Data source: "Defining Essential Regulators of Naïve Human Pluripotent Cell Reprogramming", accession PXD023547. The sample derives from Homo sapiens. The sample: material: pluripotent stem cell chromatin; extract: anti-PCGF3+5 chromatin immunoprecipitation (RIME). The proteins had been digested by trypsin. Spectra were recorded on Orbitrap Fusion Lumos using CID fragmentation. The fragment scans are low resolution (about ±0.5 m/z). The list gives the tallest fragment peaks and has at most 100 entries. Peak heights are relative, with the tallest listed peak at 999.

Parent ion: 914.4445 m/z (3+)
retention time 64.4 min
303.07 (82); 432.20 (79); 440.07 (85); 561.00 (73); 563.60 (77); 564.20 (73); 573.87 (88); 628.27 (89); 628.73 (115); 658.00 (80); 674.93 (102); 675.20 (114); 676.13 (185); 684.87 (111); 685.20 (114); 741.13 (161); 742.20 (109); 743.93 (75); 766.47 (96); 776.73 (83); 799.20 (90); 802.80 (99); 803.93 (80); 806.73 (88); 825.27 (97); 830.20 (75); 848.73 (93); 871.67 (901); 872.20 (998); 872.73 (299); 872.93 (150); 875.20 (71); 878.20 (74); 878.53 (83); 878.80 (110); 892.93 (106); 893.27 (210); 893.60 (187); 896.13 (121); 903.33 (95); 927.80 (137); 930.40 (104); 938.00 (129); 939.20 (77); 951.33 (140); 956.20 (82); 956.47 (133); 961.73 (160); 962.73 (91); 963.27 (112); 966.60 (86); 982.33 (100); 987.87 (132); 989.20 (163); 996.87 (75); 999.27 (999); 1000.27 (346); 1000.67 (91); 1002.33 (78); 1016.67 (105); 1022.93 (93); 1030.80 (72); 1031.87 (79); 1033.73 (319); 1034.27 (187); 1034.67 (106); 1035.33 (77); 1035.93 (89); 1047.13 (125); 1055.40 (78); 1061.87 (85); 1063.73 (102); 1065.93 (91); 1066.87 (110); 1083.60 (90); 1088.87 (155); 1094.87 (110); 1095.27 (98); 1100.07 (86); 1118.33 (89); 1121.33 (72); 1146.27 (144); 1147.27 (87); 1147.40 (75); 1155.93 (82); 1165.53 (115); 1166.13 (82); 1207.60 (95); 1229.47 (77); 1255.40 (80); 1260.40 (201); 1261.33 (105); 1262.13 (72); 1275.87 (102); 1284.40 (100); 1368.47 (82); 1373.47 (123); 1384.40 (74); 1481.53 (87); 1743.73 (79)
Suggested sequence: (+304.21)-DQQS(-18.01)AFYEILNM(+15.99)PNLNEEQR
Confidence: 0.70
Other contenders: (+304.21)-D(-18.01)QQSAFYEILNM(+15.99)PNLNEEQR (0.10); (+304.21)-DQQSAFYE(-18.01)ILNM(+15.99)PNLNEEQR (0.05)
The fragments leave the site open.
Source protein: Immunoglobulin G-binding protein A (spa, P38507) | Organism: Staphylococcus aureus | Precursor neutral mass: 2740.312 Da
Fragment ions, assuming the first: 303.07 y2+; 432.20 y3+; 561.00 y4+; 563.60 b7++; 675.20 y5+; 676.13 b3+; 741.13 b10++; 743.93 y12++; 799.20 b5-NH3+ or y13-H2O++; 872.20 b12++; 963.27 b6+ or y15++; 999.27 y8+; 1000.27 y8+ isotope; 1033.73 b15++ or y17++; 1146.27 y9+; 1147.27 y9+ isotope; 1255.40 b8+; 1260.40 y10+; 1261.33 y10+ isotope; 1284.40 b19++; 1368.47 b9+; 1373.47 y11+; 1481.53 b10+